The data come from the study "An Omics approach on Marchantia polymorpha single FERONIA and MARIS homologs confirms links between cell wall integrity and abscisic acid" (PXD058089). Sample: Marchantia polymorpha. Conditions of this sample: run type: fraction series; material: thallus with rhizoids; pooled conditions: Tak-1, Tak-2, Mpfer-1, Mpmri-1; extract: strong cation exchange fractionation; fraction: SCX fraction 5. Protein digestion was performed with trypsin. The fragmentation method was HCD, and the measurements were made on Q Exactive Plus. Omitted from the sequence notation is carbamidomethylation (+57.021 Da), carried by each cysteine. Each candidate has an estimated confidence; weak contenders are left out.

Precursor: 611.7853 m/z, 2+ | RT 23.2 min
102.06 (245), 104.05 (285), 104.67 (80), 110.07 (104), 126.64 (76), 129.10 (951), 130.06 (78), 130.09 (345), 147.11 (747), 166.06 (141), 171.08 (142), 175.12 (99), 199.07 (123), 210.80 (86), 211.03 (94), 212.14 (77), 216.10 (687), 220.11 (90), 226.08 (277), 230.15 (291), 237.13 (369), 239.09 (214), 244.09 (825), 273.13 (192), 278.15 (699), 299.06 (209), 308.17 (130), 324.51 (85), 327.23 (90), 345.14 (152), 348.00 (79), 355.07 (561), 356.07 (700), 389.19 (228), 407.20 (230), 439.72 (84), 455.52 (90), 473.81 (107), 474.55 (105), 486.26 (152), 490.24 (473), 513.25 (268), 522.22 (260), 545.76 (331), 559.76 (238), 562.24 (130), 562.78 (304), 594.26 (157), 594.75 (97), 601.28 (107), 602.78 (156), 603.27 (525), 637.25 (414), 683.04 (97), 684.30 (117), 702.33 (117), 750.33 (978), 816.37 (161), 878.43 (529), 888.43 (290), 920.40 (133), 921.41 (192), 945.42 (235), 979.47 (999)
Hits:
1) NETKLDDEMK [secure, 99%]
PTMs: none | Monoisotopic mass: 1221.5547 Da | Backbone bonds with an ion: 8 of 9 | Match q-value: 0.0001 | Residues the ladder does not order: N1-E2
Peak annotations: 147.11 y(1) +K | 278.15 y(2) +M | 407.20 y(3) +E | 522.22 y(4) +D | 637.25 y(5) +D | 750.33 y(6) +L | 878.43 y(7) +K | 439.72 y(7) 2+ | 979.47 y(8) +T | 490.24 y(8) 2+ | 244.09 b(2) +NE | 345.14 b(3) +T | 816.37 b(7) | 945.42 b(8) +E | 129.10 y(1)-H2O | 130.09 y(1)-NH3 | 389.19 y(3)-H2O | 545.76 y(9)-H2O 2+ | 226.08 b(2)-H2O | 216.10 a(2) | 602.78 parent-H2O 2+ | 603.27 parent-NH3 2+ | 212.14 int(TK-H2O) | 230.15 int(TK) | 102.06 imm(E) | 104.05 imm(M)